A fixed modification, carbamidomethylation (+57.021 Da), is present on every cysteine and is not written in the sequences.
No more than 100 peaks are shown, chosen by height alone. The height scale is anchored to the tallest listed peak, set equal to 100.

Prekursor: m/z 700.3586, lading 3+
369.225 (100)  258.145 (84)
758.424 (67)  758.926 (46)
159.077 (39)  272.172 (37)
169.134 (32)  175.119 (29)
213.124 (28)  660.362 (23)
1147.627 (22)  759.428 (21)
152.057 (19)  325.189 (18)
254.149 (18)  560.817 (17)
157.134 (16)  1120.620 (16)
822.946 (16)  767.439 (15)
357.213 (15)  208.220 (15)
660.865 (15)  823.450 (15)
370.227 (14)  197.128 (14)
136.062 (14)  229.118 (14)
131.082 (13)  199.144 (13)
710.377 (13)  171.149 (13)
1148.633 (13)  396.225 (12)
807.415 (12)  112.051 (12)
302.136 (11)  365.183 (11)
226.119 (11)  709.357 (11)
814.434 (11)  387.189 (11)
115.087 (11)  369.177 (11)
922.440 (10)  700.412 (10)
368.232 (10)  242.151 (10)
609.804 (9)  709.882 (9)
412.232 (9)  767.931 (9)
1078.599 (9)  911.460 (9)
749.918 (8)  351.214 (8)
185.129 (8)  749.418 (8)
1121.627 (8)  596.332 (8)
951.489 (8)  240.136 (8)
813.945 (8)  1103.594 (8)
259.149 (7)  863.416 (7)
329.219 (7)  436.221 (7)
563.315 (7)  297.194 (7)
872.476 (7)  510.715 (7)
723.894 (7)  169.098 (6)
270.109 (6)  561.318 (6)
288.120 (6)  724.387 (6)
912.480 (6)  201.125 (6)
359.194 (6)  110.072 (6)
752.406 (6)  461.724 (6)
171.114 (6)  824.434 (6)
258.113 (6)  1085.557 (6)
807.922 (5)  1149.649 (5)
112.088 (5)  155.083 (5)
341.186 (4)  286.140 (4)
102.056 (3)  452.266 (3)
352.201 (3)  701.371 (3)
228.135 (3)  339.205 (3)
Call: SAVVEPVGAAPAVSSART(ph)PPR
Estimated probability: 0.70
Also possible: SAVVEPVGAAPAVS(ph)SARTPPR (prob. 0.15); SAVVEPVGAAPAVSS(ph)ARTPPR (prob. 0.10)
The site of the modification is ambiguous.
Fragment matches, taking the likeliest candidate: y3 = 369.225 | b3 = 258.145 | y16-H3PO4++ = 758.424 | y16-H3PO4++ 13C = 758.926 | b2 = 159.077 | y2 = 272.172 | int(PV-CO) = 169.134 | y1 = 175.119 | y14-H3PO4++ = 660.362 | y16-H3PO4++ 13C2 = 759.428 | int(PVGA) = 325.189 | int(PVG) = 254.149 | y11-H3PO4++ = 560.817 | y11-H3PO4 = 1120.620 | y17-H3PO4++ = 822.946 | b4 = 357.213 | y14-H3PO4++ 13C = 660.865 | y17-H3PO4++ 13C = 823.450 | y3 13C = 370.227 | int(PV) = 197.128 | int(VE) = 229.118 | a2 = 131.082 | int(VV) = 199.144 | int(VV-CO) = 171.149 | int(PVGAA) = 396.225 | y16++ = 807.415 | y14++ = 709.357 | y11++ = 609.804 | y3-H2O = 351.214 | y11-H3PO4 13C = 1121.627 | y12-H3PO4++ = 596.332 | b3-H2O = 240.136 | b3 13C = 259.149 | y17-NH3++ = 863.416 | a4 = 329.219 | y18-H3PO4++ = 872.476 | int(AP) = 169.098 | y11-H3PO4++ 13C = 561.318 | int(VE-CO) = 201.125 | int(AV) = 171.114 | y16++ 13C = 807.922 | imm R-NH3 = 112.088 | imm E = 102.056 | y4-H3PO4 = 452.266 | y3-NH3 = 352.201 | int(VGA) = 228.135 | b4-H2O = 339.205

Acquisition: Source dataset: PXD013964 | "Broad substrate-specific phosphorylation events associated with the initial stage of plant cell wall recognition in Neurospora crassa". The sample derives from Neurospora crassa. Sample details: strain: FGSC 2489; genotype: wild type; medium: Vogel's salts, pre-grown on 2% sucrose; treatment: D-glucose; dose: 2 mM; time: 2 minute; extract: IMAC phosphopeptide enrichment. The instrument in this experiment was Q Exactive.